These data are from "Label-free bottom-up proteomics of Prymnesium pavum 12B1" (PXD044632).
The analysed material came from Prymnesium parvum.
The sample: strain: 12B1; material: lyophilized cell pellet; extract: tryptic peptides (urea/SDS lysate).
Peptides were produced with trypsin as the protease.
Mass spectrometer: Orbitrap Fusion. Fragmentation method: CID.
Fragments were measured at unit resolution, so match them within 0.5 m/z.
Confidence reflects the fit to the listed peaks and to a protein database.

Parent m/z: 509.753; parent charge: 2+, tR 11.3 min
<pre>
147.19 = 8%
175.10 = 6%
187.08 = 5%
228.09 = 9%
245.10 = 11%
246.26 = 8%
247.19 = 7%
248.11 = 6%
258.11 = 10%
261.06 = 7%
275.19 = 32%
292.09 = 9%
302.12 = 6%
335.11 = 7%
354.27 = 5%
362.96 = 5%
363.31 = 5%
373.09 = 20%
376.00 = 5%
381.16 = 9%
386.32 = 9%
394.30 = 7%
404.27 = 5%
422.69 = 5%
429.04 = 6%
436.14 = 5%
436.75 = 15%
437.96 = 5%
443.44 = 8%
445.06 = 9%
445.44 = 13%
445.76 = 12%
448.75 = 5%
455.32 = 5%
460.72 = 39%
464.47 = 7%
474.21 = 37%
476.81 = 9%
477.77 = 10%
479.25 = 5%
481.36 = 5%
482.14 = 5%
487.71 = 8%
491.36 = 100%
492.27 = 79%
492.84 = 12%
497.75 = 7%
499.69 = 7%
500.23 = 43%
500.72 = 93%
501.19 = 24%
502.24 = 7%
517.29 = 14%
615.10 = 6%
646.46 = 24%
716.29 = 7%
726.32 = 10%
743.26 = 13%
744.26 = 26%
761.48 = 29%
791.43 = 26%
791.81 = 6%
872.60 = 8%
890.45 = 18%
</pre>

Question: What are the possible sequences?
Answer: AGEDELEKK (99%)

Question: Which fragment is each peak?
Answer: precursor-H2O²⁺ 500.72, y(8)²⁺ 474.21, y(2) 275.19, y(6) 761.48, b(7) 744.26, y(5) 646.46, b(4) 373.09, y(7) 890.45, b(8)²⁺ or y(7)-H2O²⁺ 436.75, y(4) 517.29, y(7)²⁺ 445.76, b(7)-H2O 726.32, b(3) 258.11, y(6)²⁺ 381.16, y(3)-H2O 386.32, y(1) 147.19, a(7) 716.29, y(3) 404.27

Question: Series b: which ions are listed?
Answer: b3, b4 and b7.

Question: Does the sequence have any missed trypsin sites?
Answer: Total missed: 1 (after K8).